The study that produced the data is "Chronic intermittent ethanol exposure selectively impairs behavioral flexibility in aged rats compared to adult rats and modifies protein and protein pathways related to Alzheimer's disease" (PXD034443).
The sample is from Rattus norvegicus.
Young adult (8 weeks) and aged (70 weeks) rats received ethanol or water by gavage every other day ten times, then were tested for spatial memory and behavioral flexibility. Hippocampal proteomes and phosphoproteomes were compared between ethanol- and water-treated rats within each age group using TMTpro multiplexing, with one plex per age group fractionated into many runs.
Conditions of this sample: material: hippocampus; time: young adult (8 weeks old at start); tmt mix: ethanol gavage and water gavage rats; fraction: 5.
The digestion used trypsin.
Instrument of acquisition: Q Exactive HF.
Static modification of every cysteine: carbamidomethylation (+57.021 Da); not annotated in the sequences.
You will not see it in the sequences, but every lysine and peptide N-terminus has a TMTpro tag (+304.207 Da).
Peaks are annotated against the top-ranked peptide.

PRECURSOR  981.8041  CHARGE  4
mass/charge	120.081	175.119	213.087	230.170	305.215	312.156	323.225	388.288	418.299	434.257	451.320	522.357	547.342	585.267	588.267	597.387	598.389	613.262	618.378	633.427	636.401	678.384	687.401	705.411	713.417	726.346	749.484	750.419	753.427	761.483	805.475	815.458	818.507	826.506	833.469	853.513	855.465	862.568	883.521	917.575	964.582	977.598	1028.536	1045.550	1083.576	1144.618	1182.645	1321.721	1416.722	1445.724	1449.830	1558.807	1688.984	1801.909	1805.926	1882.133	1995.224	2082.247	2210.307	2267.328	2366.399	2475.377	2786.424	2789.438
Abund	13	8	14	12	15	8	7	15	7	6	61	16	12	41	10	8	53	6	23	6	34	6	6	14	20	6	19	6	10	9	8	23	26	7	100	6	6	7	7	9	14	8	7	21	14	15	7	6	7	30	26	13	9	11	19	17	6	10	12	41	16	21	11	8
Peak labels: 451.320 is y1 +K, 522.357 is y2 +A, 636.401 is y3 +N, 749.484 is y4 +I, 862.568 is y5 +I, 977.598 is y6 +D, 1449.830 is y10, 1882.133 is y11 +K, 1995.224 is y12 +L, 2082.247 is y13 +S, 2210.307 is y15 +GA, 2267.328 is y16 +G, 2366.399 is y17 +V, 434.257 is b1 +E, 547.342 is b2 +L, 618.378 is b3 +A, 705.411 is b4 +S, 833.469 is b5 +Q, 1045.550 is b7 +PD, 1144.618 is b8 +V, 1445.724 is b11 +D[Dehydrated]GF, 1558.807 is b12 +L, 2475.377 is b19, 687.401 is b4-H2O, 815.458 is b5-H2O, 805.475 is a5, 213.087 is int PD, 312.156 is int PDV, 588.267 is int PEFVD, 613.262 is int PDVD[Dehydrated]GF, 633.427 is int SLK, 120.081 is imm(F), 305.215 is intact tag
Top candidate: ELASQPDVD[Dehydrated]GFLVGGASLKPEFVDIINAK
Certainty: probable, 85%
Close rivals: none close
Chemical formula: C161[13C]21H290N36[15N]6O52 | Explained intensity: 62% | Measured neutral mass: 3923.187 Da